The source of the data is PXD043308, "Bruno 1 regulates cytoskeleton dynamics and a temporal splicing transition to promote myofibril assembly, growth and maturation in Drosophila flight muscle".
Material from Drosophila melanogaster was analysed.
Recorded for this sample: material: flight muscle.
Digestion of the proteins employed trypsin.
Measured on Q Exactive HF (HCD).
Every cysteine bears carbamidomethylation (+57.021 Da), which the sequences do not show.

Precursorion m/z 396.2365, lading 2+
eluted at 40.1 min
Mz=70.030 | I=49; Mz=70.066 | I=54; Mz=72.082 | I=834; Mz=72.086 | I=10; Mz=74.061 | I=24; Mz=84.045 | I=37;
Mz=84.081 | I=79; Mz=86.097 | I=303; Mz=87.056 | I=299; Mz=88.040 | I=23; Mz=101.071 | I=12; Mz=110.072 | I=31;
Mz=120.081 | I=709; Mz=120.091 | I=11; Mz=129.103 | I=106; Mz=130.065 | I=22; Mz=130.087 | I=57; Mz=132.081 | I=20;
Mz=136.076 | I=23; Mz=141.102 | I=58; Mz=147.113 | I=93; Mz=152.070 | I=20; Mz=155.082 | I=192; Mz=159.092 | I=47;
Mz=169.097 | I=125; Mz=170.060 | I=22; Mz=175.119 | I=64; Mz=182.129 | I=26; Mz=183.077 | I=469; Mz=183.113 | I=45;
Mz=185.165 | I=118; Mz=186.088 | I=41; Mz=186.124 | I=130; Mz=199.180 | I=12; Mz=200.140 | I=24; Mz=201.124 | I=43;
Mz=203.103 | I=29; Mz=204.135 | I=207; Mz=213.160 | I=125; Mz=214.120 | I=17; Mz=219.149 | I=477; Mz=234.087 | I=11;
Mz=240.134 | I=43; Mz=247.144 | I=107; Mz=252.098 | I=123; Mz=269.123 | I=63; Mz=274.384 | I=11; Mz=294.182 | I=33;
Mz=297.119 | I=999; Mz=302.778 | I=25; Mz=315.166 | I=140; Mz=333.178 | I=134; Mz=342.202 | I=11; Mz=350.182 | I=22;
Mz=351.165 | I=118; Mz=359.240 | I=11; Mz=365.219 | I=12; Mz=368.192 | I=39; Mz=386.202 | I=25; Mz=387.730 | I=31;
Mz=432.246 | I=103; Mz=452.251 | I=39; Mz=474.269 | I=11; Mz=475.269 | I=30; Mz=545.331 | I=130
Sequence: FVIVEGK (very high)
Modifications: none
Precursor error: -0.6 ppm
Bonds covered: 5 of 6
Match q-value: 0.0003
From protein: Protein lethal(2)essential for life (l(2)efl, P82147)
Position in protein: 101-107
Organism: Drosophila melanogaster
Observed mass: 790.458 Da
Interpreted peaks: 72.082 -> imm V, 120.081 -> imm F, 219.149 -> a2+, 86.097 -> imm L/I, 204.135 -> y2+, 315.166 -> y3-H2O+, 333.178 -> y3+, 186.124 -> y2-H2O+, 545.331 -> y5+, 213.160 -> VI internal, 185.165 -> VI-CO internal, 247.144 -> b2+, 129.103 -> y1-H2O+, 432.246 -> y4+, 147.113 -> y1+, 84.081 -> imm K-NH3, 130.087 -> y1-NH3+, 84.045 -> imm E-H2O, 342.202 -> IVE internal